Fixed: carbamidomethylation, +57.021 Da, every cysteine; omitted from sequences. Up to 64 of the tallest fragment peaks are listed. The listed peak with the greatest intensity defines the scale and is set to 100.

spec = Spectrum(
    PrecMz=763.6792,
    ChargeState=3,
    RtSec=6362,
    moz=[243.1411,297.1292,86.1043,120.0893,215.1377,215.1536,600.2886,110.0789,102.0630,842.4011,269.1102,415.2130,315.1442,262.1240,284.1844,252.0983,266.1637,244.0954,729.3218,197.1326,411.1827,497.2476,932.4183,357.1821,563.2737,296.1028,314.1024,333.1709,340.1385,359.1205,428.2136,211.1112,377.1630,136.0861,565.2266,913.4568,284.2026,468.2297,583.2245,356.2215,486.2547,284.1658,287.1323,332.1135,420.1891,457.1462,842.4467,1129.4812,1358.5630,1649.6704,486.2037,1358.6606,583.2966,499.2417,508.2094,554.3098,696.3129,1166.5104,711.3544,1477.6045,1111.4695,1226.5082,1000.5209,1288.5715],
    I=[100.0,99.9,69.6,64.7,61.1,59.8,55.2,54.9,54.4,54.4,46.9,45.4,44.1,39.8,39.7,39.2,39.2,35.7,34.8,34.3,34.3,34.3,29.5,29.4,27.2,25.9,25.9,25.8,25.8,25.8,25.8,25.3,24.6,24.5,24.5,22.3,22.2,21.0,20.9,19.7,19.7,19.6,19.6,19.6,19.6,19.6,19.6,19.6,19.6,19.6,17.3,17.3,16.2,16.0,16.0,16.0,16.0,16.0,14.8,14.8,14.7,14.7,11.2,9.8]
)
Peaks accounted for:
215.1377  a2
243.1411  b2
266.1637  y2-H2O
284.1658  y2
314.1024  int(DES-H2O)
332.1135  int(DES)
340.1385  int(AMH)
356.2215  b3
357.1821  int(ELN)
359.1205  int(NDE)
415.2130  y3
428.2136  int(LNEA)
486.2547  y4
600.2886  y5
729.3218  y6
842.4011  y7
913.4568  y8
1000.5209  y9
1226.5082  y11-H2O
1358.5630  y12
Possible identities: {"LELNEANFNDESALENAMHK": 0.99}
Mods: none | Share of listed intensity explained: 34% | Bond coverage: 11 of 19 | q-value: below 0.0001 | Species: Helicobacter pylori | Measured neutral mass: 2288.016 Da

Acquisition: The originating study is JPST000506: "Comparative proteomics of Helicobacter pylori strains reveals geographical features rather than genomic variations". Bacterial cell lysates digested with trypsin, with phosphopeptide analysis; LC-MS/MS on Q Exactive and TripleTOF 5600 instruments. The protease here was trypsin.